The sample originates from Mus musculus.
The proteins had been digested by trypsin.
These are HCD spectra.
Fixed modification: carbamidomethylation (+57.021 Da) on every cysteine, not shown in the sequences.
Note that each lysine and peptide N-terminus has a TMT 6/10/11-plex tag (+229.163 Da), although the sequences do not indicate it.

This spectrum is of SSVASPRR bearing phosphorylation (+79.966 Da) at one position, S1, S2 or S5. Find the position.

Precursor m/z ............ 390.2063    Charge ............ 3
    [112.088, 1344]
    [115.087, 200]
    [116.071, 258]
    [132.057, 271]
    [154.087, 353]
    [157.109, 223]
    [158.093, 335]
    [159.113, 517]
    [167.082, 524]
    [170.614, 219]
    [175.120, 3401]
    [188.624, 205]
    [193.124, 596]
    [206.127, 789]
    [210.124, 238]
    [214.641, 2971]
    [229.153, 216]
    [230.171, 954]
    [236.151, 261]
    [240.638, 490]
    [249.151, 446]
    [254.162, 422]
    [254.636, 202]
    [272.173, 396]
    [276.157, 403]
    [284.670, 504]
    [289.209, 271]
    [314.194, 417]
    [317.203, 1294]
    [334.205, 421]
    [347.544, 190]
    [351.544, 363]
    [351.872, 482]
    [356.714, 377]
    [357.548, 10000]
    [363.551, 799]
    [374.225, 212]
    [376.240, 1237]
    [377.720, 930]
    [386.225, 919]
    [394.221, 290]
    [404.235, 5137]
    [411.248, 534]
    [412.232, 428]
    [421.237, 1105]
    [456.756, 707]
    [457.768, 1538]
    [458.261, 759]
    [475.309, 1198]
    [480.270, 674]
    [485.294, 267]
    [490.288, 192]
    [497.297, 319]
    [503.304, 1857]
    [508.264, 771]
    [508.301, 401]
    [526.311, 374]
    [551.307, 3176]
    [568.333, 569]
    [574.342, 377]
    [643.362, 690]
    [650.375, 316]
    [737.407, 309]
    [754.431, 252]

What is seen for b2 at 404.235, b3 at 503.304 and b4 at 574.342 fits S5 and does not fit S2. What is seen for b1 at 317.203, b2 at 404.235 and b3 at 503.304 fits S5 and does not fit S1. The site is S5, that is, SSVAS(ph)PRR.

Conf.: 99%
Ions assigned: 175.120: y1 +R; 214.641: y3²⁺ +PR; 317.203: b1 +S; 404.235: b2 +S; 503.304: b3 +V; 574.342: b4 +A; 157.109: y1-H2O; 158.093: y1-NH3; 314.194: y2-NH3; 411.248: y3-NH3; 206.127: y3-NH3²⁺; 497.297: y4-H3PO4; 249.151: y4-H3PO4²⁺; 568.333: y5-H3PO4; 284.670: y5-H3PO4²⁺; 334.205: y6-H3PO4²⁺; 754.431: y7-H3PO4; 377.720: y7-H3PO4²⁺; 386.225: b2-H2O; 485.294: b3-H2O; 643.362: b5-H3PO4; 289.209: a1; 376.240: a2; 475.309: a3; 357.548: prec-H3PO4³⁺; 254.162: int(PR); 112.088: immonium R-NH3; 230.171: tag ion